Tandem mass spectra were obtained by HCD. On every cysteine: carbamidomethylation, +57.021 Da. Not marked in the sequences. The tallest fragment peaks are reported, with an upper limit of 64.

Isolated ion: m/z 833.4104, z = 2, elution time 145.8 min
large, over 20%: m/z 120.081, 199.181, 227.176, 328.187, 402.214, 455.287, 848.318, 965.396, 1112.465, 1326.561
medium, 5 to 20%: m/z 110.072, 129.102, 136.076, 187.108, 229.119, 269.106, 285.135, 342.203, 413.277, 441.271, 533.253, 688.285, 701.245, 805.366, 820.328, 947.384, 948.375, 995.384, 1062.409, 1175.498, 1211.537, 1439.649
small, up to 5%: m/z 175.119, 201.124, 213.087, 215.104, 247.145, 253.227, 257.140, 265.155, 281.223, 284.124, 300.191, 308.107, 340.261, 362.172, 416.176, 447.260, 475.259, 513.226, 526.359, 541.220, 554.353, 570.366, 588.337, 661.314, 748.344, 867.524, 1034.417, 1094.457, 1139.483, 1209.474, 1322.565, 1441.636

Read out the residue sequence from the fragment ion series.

The precursor, m/z 833.4104 with charge state 2+, has neutral mass 1664.806 Da.

With water plus a proton (19.018) as the starting point, the y ladder from the C-terminus reads:
y2 265.155: +246.137 = tentatively F + V, order unknown
y3 402.214: +137.059 = H
y4 533.253: +131.039 = M
y5 661.314: +128.061 = Q
y6 748.344: +87.030 = S
y7 805.366: +57.022 = G
y8 965.396: +160.030 = C(+57.02)
y9 1112.465: +147.069 = F
y10 1211.537: +99.072 = V
y11 1326.561: +115.024 = D
y12 1439.649: +113.088 = L/I
Remaining mass between the last y ion and MH+: 226.16 = maybe L/I + L/I

b series (read from the N-terminus; start 1.007, a proton):
b2 227.176: +226.169 = maybe L/I + L/I
b3 340.261: +113.085 = L/I
b4 455.287: +115.026 = D
b5 554.353: +99.066 = V

Reading, N- to C-terminus: <gap 226.169>LDVFCGSQMH<gap 246.137> (unresolved stretches are given as masses). Leu and Ile weigh the same, so both are written L.

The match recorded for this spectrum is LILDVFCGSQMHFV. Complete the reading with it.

Gap 226.169 -> LI (226.168)
Gap 246.137 -> FV (246.137)
The peptide's calculated mass is 1664.805 Da.

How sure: 0.99
Peak annotations: y2 +FV 265.155, y3 +H 402.214, y4 +M 533.253, y5 +Q 661.314, y6 +S 748.344, y7 +G 805.366, y8 +C 965.396, y9 +F 1112.465, y10 +V 1211.537, y11 +D 1326.561, y12 +L 1439.649, b2 +LI 227.176, b3 +L 340.261, b4 +D 455.287, b5 +V 554.353, y2-H2O 247.145, y8-H2O 947.384, y8-NH3 948.375, y9-H2O 1094.457, a2 199.181, a5 526.359, internal DV-CO 187.108, internal LD-CO 201.124, internal DV 215.104, internal LD 229.119, internal HF-CO 257.140, internal MH 269.106, internal HF 285.135, internal FC 308.107, internal LDV 328.187, internal ILD 342.203, internal DVF 362.172, internal MHF 416.176, internal ILDV 441.271, internal LDVF 475.259, immonium H 110.072, immonium F 120.081